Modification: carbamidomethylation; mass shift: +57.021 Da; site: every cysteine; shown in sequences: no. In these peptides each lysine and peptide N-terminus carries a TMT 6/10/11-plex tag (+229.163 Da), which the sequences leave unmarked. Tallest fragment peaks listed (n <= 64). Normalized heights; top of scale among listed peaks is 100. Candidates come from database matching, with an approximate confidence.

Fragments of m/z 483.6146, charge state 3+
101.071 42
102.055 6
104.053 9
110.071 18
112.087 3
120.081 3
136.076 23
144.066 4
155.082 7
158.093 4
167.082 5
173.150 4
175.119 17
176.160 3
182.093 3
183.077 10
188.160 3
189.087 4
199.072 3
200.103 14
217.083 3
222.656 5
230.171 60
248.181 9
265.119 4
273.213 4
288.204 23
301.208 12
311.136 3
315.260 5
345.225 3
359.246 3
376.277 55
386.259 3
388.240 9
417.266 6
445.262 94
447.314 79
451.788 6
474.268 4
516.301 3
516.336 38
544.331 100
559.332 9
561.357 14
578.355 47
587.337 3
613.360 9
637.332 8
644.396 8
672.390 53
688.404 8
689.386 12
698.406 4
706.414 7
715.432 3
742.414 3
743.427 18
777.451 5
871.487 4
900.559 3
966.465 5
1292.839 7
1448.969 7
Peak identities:
y1: 376.277
y2: 447.314
y3: 578.355
y4: 706.414
y5: 777.451
b1: 301.208
b2: 388.240
b3: 445.262
b4: 544.331
b5: 672.390
b6: 743.427
b7: 871.487
y1-NH3: 359.246
y4-H2O: 688.404
y4-NH3: 689.386
a1: 273.213
a3: 417.266
a4: 516.336
a5: 644.396
a6: 715.432
internal QA: 200.103
Q immonium: 101.071
M immonium: 104.053
tag ion: 230.171
Ranked matches:
#1 ASGVQAQMAK	0.99
Chemical formula: C56[13C]8H111N15[15N]2O18S | Mass error: -0.2 ppm | Intensity explained: 73% | Measured neutral mass: 1447.822 Da

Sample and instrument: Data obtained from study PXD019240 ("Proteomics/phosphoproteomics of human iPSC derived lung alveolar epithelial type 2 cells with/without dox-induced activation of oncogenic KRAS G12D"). Sampled organism(s): Homo sapiens. Conditions of this sample: strain: iPSC line with NKX2-1 GFP and SFTPC tdTomato reporters; material: iPSC-derived alveolar epithelial type 2 cells; genotype: doxycycline-inducible KRAS G12D in AAVS1; extract: whole proteome; tmt mix: doxycycline vs vehicle. Protease used: trypsin. MS instrument: Q Exactive HF-X. Where isotope peaks gave a fragment's charge, it was converted to its singly charged m/z.